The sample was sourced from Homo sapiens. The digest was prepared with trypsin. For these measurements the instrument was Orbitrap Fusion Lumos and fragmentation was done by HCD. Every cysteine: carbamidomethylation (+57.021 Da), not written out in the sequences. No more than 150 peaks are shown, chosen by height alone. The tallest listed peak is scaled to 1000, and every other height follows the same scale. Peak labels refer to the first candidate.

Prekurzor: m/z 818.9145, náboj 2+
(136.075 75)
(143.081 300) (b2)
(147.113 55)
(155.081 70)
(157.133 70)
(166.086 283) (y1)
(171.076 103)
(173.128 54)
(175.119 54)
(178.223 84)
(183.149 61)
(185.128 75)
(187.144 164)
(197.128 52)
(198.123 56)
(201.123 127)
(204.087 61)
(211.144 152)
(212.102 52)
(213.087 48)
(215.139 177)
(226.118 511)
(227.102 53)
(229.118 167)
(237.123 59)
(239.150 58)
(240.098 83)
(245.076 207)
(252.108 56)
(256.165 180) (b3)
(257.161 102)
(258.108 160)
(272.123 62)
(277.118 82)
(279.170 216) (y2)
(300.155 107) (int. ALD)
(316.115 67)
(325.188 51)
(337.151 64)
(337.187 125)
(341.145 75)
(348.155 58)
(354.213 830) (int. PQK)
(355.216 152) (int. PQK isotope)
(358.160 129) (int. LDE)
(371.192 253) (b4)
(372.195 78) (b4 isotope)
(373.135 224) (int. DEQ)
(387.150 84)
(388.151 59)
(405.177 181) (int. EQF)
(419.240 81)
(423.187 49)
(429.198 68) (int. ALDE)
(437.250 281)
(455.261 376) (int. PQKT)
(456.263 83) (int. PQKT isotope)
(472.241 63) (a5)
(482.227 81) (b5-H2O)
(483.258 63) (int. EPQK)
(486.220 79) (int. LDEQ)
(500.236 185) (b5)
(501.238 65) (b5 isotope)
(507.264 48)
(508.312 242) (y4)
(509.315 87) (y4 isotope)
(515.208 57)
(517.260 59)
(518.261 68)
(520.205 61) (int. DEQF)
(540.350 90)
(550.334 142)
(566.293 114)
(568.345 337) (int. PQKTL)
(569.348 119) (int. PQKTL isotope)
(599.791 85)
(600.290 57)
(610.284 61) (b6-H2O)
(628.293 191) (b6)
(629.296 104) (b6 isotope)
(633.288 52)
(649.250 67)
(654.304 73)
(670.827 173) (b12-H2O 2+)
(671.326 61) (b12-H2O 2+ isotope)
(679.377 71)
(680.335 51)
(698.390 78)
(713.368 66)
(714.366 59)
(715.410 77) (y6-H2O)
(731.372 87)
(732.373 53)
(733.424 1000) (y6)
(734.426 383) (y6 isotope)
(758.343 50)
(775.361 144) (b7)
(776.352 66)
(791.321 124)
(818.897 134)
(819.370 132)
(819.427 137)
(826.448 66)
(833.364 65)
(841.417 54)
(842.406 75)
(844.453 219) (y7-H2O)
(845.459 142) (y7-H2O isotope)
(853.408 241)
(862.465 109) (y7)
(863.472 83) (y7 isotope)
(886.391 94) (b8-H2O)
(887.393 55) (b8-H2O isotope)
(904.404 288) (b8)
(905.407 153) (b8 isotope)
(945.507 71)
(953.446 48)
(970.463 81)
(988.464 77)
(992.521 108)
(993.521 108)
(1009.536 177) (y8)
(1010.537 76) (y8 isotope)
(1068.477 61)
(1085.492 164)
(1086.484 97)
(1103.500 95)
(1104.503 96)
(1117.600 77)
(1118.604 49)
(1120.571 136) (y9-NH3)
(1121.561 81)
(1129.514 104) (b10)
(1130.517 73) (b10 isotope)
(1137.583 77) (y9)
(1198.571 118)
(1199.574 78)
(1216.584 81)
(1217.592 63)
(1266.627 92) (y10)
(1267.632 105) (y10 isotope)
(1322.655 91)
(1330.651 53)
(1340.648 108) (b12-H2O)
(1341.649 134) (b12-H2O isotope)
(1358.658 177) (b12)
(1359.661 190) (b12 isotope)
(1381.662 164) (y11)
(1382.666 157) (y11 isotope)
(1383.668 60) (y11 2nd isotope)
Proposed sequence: AALDEQFEPQKTLF, 99%
Mods: none; Calculated monoisotopic mass: 1635.8144 Da; Matched intensity: 54%; Backbone bonds with an ion: 10 of 13; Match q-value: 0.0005; Protein match: 15-hydroxyprostaglandin dehydrogenase [NAD(+)] (HPGD, P15428); Precursor neutral mass: 1635.814 Da; Residues whose order the peaks leave open: P9-Q10, K11-T12